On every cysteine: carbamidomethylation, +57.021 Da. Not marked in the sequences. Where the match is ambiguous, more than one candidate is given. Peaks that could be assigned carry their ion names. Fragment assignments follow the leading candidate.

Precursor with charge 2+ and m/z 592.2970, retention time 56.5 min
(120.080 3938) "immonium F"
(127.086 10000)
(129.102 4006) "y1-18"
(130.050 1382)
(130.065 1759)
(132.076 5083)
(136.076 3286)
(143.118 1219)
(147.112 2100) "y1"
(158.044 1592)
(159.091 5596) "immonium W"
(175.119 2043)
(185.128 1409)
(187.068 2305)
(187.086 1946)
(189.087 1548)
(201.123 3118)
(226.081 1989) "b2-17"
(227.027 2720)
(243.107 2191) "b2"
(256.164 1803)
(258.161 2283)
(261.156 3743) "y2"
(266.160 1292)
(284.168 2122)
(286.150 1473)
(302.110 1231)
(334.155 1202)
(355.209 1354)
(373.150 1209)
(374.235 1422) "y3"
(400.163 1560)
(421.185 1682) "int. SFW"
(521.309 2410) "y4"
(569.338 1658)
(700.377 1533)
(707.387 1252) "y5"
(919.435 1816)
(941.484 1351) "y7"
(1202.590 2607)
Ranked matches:
* NQSFWFINK | secure
Modifications: none
Error: -2.3 ppm
Intensity explained: 34%
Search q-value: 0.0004
Organism: Homo sapiens

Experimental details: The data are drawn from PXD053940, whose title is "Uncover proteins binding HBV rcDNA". The sample is from Homo sapiens. Sample details: strain: HepG2-NTCP-K7; material: cell extract; time: 5 min; extract: streptavidin bead pull-down, urea elution. The proteins had been digested by trypsin. Instrument and fragmentation method: Orbitrap Exploris 480, HCD.